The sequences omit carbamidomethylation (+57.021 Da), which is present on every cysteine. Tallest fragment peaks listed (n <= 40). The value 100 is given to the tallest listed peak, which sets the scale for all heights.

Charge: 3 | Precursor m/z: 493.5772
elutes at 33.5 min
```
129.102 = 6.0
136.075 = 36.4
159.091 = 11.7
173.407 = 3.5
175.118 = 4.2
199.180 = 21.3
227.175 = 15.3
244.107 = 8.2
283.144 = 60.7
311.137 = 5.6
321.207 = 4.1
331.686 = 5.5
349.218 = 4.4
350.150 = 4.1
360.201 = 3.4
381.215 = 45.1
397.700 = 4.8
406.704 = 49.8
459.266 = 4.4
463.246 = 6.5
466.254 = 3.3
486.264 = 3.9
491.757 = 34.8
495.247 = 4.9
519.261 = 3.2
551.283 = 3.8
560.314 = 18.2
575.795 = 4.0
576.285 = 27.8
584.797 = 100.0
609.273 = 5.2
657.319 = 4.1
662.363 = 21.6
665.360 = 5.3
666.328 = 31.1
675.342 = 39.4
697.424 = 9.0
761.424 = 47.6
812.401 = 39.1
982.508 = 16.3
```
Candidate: FYWGIHDTVNAR
Estimated confidence: 0.99
Alternatives: none found
Mods: none; Formula: C69H95N19O18; Error: -0.3 ppm; Bond coverage: 10 of 11; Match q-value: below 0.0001; Taxon: Ferrimicrobium acidiphilum; Precursor neutral mass: 1477.710 Da
What each peak is:
175.118 → y_1+
360.201 → y_3+
459.266 → y_4+
560.314 → y_5+
675.342 → y_6+
812.401 → y_7+
406.704 → y_7++
463.246 → y_8++
982.508 → y_9+
491.757 → y_9++
584.797 → y_10++
666.328 → y_11++
311.137 → b_2+
397.700 → y_7-H2O++
575.795 → y_10-H2O++
576.285 → y_10-NH3++
283.144 → a_2+
244.107 → internal-WG
350.150 → internal-YW
136.075 → Imm-Y
159.091 → Imm-W

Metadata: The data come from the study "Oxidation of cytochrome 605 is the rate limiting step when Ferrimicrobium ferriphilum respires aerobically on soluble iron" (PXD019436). Sample source (organism): Ferrimicrobium acidiphilum DSM 19497. Experimental condition: strain: DSM 19497; material: cells. Digestion was done with trypsin. Instrument used: Orbitrap Fusion. Fragmentation used: HCD.